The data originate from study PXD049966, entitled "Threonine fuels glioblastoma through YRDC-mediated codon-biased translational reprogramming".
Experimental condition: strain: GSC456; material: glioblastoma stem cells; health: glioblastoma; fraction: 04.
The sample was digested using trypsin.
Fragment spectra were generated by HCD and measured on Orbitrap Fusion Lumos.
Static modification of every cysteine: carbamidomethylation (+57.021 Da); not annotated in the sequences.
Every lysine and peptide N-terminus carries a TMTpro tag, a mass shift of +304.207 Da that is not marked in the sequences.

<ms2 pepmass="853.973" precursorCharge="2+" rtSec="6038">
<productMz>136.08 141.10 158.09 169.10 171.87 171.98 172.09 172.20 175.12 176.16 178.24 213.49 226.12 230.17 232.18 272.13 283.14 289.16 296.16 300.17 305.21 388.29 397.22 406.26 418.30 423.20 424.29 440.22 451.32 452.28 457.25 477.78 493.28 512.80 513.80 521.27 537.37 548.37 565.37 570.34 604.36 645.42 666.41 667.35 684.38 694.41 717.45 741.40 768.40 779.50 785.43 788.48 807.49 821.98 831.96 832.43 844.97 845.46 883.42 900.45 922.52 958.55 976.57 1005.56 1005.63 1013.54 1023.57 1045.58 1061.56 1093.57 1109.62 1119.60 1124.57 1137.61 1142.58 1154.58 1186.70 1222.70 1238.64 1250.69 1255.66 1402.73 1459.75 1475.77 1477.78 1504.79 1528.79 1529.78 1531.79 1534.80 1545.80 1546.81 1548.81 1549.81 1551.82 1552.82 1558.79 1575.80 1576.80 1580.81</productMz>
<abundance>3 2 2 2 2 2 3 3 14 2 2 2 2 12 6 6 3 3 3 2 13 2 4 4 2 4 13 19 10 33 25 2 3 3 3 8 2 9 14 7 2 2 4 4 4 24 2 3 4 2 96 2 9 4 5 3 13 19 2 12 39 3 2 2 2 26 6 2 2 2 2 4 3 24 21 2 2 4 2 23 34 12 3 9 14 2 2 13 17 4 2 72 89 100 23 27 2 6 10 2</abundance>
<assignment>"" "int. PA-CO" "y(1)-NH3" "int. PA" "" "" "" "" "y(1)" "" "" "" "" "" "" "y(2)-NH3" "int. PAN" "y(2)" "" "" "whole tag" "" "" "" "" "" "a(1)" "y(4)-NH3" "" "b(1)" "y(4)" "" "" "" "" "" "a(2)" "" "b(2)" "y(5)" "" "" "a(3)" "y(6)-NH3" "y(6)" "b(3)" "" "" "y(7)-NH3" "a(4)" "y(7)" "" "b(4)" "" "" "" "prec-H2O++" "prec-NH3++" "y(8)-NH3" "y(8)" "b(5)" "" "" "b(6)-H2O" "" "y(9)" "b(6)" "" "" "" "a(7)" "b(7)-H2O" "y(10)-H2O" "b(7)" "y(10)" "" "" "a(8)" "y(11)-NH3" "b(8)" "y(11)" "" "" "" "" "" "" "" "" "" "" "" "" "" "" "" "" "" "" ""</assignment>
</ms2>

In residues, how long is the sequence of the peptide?
Residue count: 12.

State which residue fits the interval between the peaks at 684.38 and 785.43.
Here the gap is 101.05, a match for threonine (T) with its residue mass of 101.05.

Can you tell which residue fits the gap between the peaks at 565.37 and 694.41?
Observed 129.04, residue mass 129.04, matched to glutamate (E).

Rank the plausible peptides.
  FLELDTNLPANR (99%)

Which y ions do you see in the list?
y1, y2, y4, y5, y6, y7, y8, y9, y10 and y11.